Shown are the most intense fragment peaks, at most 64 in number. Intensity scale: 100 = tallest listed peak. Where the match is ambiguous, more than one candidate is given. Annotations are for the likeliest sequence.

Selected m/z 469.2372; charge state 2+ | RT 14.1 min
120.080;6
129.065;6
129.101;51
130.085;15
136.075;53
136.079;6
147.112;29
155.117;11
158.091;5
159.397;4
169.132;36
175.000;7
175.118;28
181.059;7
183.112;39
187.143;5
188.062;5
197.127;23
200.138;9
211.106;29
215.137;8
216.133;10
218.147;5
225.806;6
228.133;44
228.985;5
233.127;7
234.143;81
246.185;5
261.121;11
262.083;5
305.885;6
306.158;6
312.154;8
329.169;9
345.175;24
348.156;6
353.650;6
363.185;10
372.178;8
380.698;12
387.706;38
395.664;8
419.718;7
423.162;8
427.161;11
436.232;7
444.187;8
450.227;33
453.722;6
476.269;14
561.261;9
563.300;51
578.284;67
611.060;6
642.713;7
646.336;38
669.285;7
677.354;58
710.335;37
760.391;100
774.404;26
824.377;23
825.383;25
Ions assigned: 147.112 y1 +K, 234.143 y2 +S, 363.185 y3 +E, 476.269 y4 +I, 563.300 y5 +S, 710.335 y6 +M(+15.99), 824.377 y7 +N, 228.133 b2 +LN, 129.101 y1-H2O, 130.085 y1-NH3, 216.133 y2-H2O, 345.175 y3-H2O, 646.336 y6-CH4SO, 211.106 b2-NH3, 444.187 b4-H2O, 200.138 a2, 348.156 int M(+15.99)SI
Likeliest peptide: LNM(+15.99)SIESK (confident, 99%)
Modified residues: oxidation on M3
Formula: C38H68N10O15S
Calculated mass: 936.4586 Da
Intensity explained: 38%
Bond coverage: 7 of 7
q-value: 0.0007
Precursor neutral mass: 936.460 Da
Residues whose order the peaks leave open: none

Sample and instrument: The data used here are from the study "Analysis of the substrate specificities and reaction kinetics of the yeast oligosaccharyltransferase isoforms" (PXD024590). The biological material was derived from Saccharomyces cerevisiae. Proteolytic enzyme: trypsin. Instrument: Q Exactive; fragmentation: HCD.